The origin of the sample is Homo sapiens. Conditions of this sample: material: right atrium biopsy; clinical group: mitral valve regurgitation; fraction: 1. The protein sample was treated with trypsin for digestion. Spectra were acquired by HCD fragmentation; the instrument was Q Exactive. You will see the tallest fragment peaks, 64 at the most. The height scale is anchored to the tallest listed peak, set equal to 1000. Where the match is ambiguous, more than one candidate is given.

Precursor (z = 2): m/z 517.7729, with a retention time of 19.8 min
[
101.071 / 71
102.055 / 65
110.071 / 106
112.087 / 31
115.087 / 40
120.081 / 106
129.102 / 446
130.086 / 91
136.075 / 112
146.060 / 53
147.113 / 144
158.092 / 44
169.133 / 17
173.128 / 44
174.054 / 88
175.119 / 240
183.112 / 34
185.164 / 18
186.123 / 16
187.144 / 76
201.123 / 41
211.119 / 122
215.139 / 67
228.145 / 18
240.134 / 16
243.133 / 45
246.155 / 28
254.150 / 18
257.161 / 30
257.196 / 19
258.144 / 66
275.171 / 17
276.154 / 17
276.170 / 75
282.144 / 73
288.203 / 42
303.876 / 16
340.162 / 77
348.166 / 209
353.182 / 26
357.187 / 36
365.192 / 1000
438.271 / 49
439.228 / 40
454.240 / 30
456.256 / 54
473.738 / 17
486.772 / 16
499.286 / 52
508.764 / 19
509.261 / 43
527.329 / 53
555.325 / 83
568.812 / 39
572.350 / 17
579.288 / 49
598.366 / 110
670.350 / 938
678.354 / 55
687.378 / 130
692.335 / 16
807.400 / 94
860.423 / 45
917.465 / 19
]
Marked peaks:
ion	m/z
y1 +R	175.119
y2 +W[Trp->Kynurenin]	365.192
y4 +VD	579.288
y5 +V	678.354
y6 +E	807.400
b2 +AR	228.145
b3 +E	357.187
b4 +V	456.256
b5 +V	555.325
b6 +D	670.350
b7 +W[Trp->Kynurenin]	860.423
y1-NH3	158.092
y2-NH3	348.166
y7-NH3++	473.738
b2-NH3	211.119
b3-NH3	340.162
b4-NH3	439.228
a5	527.329
precursor-H2O++	508.764
precursor-NH3++	509.261
imm. E	102.055
imm. R-NH3	112.087
Call: AREVVDW[Trp->Kynurenin]R - fairly confident
Chemical formula: C44H71N15O14; Calculated mass: 1033.5305 Da; Precursor error: +0.7 ppm; Bonds covered: 6 of 7; From protein: Translation initiation factor IF-2, mitochondrial (MTIF2, P46199); Taxon: Homo sapiens